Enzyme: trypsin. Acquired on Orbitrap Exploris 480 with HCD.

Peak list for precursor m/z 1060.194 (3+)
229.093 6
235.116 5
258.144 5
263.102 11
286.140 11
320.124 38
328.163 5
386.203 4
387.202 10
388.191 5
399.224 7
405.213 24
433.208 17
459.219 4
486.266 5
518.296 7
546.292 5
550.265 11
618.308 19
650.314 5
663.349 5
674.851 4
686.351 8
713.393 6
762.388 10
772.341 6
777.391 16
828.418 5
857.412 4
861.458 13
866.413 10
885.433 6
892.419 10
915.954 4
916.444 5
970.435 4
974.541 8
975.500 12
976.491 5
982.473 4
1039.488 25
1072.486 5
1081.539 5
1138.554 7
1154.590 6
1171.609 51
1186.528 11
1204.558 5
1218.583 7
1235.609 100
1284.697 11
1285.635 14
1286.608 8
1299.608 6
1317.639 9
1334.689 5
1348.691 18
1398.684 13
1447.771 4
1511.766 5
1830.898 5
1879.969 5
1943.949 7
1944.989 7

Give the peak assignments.
550.265 (y4+), 663.349 (y5+ +L), 777.391 (y6+ +N), 892.419 (y7+ +D), 1039.488 (y8+ +F), 1138.554 (y9+ +V), 1235.609 (y10+ +P), 618.308 (y10++), 1348.691 (y11+ +L), 674.851 (y11++), 1447.771 (y12+ +V), 263.102 (b2+ +FD), 320.124 (b3+ +G), 433.208 (b4+ +I), 546.292 (b5+ +L), 970.435 (b9+), 1317.639 (b12+ +PHI), 866.413 (b16++), 1830.898 (b17+ +V), 915.954 (b17++), 258.144 (y2-NH3+), 386.203 (y3-NH3+), 486.266 (y4-CH4SO+), 713.393 (y6-CH4SO+), 828.418 (y7-CH4SO+), 1171.609 (y10-CH4SO+), 1218.583 (y10-NH3+), 1284.697 (y11-CH4SO+), 686.351 (b7-CH4SO+), 1186.528 (b11-H2O+), 1299.608 (b12-H2O+), 650.314 (b12-H2O++), 857.412 (b16-H2O++), 1879.969 (b18-CH4SO+), 405.213 (a4+), 518.296 (a5+), 229.093 (int NN), 286.140 (int DGI), 328.163 (int VNN), 399.224 (int DGIL)

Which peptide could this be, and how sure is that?
FDGILGM[Oxidation]GYPHISVNNVLPVFDNLM[Oxidation]QQK
Match probability: 99%
Could also be: nothing close

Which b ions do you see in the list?
b2, b3, b4, b5, b9, b12, b16 and b17.

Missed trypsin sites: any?
None.